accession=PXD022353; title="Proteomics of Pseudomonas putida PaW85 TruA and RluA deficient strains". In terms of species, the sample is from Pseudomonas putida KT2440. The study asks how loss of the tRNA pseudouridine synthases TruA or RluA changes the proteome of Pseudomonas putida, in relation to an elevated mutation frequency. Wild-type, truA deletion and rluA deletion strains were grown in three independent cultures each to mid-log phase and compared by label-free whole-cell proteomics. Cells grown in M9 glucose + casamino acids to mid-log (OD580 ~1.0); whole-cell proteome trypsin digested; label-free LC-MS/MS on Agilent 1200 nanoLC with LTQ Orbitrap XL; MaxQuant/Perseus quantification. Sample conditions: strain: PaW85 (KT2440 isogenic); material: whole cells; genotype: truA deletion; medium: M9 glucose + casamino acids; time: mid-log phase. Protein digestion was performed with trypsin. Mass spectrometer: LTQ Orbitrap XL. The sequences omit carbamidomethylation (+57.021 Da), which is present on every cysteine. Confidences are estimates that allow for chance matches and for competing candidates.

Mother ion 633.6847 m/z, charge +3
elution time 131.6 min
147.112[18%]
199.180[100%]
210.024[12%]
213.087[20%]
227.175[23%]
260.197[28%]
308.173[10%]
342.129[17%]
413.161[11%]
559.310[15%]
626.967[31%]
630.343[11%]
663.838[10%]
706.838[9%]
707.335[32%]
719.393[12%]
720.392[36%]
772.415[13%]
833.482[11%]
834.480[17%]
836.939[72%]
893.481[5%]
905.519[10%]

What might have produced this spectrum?
1. LLETVQTLKQDAPSDLK - secure, 99%

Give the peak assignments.
199.180 (a_2+), 836.939 (y_15++), 260.197 (y_2+), 227.175 (b_2+), 147.112 (y_1+), 559.310 (y_5+), 772.415 (y_14++), 719.393 (b_13++), 630.343 (y_6+), 893.481 (y_16++)

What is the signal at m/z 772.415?
Peak at m/z 772.415, assigned y_14++: the last 14 residues (TVQTLKQDAPSDLK), charge 2+.

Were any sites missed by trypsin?
1, after K9.

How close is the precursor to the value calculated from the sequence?
Theoretical m/z 633.6860; mass error -2.0 ppm.

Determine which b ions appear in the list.
b2 and b13.